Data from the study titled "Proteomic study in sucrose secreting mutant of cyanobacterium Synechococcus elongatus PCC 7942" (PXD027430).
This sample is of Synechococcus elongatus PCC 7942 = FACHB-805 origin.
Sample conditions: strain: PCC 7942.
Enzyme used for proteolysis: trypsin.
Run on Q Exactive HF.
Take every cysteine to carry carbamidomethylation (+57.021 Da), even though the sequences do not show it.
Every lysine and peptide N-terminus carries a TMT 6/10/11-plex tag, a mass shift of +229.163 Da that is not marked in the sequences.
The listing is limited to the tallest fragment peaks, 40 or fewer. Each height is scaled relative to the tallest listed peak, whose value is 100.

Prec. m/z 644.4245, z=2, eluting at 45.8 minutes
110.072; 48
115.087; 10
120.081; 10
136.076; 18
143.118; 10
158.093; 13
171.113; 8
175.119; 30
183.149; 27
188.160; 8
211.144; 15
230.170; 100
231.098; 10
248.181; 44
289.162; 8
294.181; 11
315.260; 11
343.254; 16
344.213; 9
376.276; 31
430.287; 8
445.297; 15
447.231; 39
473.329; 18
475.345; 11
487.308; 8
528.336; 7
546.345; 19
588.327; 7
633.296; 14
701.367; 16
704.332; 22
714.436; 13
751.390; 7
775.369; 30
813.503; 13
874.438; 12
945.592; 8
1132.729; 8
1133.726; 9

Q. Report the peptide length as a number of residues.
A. Residue count: 9.

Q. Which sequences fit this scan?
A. {"LSGGVAVVK": "very high, 99%"}

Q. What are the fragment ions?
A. 230.170 tag ion; 315.260 a1; 343.254 b1; 376.276 y1; 430.287 b2; 475.345 y2; 487.308 b3; 714.436 b6; 813.503 b7; 945.592 y8

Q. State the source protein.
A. Chaperonin GroEL (groEL, P22879), residues 370 to 378; the same sequence is also encoded elsewhere (other genes: 1).

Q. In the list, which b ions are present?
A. b1, b2, b3, b6 and b7.